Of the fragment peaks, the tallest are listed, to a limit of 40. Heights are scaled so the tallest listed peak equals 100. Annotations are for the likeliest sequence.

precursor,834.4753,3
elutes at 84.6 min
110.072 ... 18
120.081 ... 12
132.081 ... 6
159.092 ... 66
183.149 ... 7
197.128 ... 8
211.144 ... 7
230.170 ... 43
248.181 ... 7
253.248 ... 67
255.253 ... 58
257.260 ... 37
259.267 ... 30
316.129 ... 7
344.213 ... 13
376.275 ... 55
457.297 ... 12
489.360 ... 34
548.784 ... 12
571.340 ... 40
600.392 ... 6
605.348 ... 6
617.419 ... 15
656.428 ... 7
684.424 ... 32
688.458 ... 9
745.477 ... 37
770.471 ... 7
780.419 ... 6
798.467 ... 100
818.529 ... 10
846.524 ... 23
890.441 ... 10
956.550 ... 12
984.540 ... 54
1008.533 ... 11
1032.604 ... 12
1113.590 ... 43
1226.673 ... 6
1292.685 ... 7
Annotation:
376.275 → y1
489.360 → y2
617.419 → y3
688.458 → y4
745.477 → y5
846.524 → y6
1032.604 → y7
344.213 → b1
457.297 → b2
571.340 → b3
684.424 → b4
798.467 → b5
984.540 → b6
1113.590 → b7
1226.673 → b8
600.392 → y3-NH3
656.428 → a4
770.471 → a5
956.550 → a6
316.129 → int(WE)
159.092 → Imm-W
230.170 → intact tag
Putative IDs:
#1 (+229.16)-NLNLNWELTAAWTGAQIK(+229.16) (confidence 0.90)
Mods: a TMT 6/10/11-plex tag on the N-terminus and a TMT 6/10/11-plex tag on K18
Precursor error: +7.9 ppm
Intensity explained: 66%
Bonds covered: 15 of 17
Precursor neutral mass: 2500.404 Da
Order taken from the database: T9-A11

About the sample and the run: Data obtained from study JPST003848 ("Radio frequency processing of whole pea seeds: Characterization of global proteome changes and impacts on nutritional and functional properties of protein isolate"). Sample source (organism): Lathyrus oleraceus subsp. oleraceus. Yellow pea seeds were treated with radio frequency processing and the protein isolate was analysed by TMT-labelled global proteomics. Runs are fractions of two TMT plexes; the mixed conditions are labelled within each run. The sample: material: seed protein isolate. Digestion: trypsin. Mass spectrometer used: Q Exactive.